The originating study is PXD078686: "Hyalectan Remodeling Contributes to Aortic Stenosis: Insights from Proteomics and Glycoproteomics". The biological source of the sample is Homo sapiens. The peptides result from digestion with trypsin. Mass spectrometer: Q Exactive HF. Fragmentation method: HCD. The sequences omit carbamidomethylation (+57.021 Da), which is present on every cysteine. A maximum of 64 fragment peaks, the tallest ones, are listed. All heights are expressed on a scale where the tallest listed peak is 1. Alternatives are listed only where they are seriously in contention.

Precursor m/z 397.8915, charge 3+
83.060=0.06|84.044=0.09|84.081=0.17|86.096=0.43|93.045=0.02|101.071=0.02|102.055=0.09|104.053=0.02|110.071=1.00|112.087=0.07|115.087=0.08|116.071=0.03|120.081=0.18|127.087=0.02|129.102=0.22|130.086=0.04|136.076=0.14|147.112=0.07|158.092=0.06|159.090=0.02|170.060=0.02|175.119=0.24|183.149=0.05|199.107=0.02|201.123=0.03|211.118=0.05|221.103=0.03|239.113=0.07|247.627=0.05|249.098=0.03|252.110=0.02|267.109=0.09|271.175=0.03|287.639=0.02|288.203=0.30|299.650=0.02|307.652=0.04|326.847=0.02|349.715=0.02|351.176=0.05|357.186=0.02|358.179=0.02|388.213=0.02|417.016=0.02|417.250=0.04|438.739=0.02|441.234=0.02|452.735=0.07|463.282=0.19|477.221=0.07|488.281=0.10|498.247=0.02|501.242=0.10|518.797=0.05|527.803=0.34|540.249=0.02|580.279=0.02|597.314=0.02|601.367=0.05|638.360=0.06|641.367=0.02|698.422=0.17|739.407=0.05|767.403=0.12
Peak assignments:
| m/z | ion |
|---|---|
| 175.119 | y1+ +R |
| 288.203 | y2+ +L |
| 417.250 | y3+ +E |
| 488.281 | y4+ +A |
| 601.367 | y5+ +L |
| 698.422 | y6+ +P |
| 349.715 | y6++ |
| 463.282 | y8++ +AR |
| 527.803 | y9++ +E |
| 267.109 | b2+ +HE |
| 247.627 | b4++ +AR |
| 388.213 | b7++ +PLA |
| 452.735 | b8++ +E |
| 158.092 | y1-NH3+ |
| 271.175 | y2-NH3+ |
| 518.797 | y9-H2O++ |
| 249.098 | b2-H2O+ |
| 477.221 | b4-NH3+ |
| 287.639 | b5-NH3++ |
| 239.113 | a2+ |
| 357.186 | int EAR |
| 84.044 | imm(E-H2O) |
| 86.096 | imm(L/I) |
| 102.055 | imm(E) |
| 110.071 | imm(H) |
| 112.087 | imm(R-NH3) |
ID: HEARPLAELR
Conf.: 99%
Elemental formula: C51H86N18O15 | Precursor mass error: +0.6 ppm | Protein's organism: Homo sapiens | Residues whose order the peaks leave open: A3-R4